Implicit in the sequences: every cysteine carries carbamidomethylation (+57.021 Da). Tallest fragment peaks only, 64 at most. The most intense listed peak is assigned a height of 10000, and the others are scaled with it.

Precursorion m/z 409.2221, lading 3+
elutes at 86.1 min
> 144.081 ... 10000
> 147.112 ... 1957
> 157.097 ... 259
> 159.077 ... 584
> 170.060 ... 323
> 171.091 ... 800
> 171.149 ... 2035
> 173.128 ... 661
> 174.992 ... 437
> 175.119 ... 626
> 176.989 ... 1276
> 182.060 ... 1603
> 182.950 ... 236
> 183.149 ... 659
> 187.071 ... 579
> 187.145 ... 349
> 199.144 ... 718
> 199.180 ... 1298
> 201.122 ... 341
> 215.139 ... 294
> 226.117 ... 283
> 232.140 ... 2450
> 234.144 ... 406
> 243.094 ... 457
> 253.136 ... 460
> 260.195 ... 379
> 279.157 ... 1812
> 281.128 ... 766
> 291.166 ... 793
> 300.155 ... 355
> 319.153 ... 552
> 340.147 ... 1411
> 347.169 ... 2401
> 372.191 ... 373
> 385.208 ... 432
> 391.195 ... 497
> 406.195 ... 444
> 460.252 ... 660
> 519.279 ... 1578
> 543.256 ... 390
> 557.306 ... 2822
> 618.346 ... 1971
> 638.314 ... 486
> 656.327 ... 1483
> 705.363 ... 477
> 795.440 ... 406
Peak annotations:
| m/z | ion |
|---|---|
| 171.149 | a2 |
| 175.119 | y1 |
| 199.144 | b2 |
| 232.140 | y2 |
| 279.157 | y5^2 |
| 300.155 | int. DAL |
| 347.169 | y3 |
| 385.208 | b4 |
| 460.252 | y4 |
| 557.306 | y5 |
Candidate peptides:
1. VVDALGNPIDGR (0.99)
Mods: none
Elemental formula: C52H88N16O18
Mass error: -1.4 ppm
Bond coverage: 7 of 11
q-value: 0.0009
Organism: Bdellovibrio bacteriovorus
Precursor neutral mass: 1224.644 Da
Order not fixed by the main ion series: D3-A4, L5-N7

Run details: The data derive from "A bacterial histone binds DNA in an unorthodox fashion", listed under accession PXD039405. The sample: organism: Bdellovibrio bacteriovorus; material: cells; extract: whole cell extract; method: Q Exactive, HCD, 120 min gradient. The digest was prepared with trypsin. Fragmentation was carried out by HCD.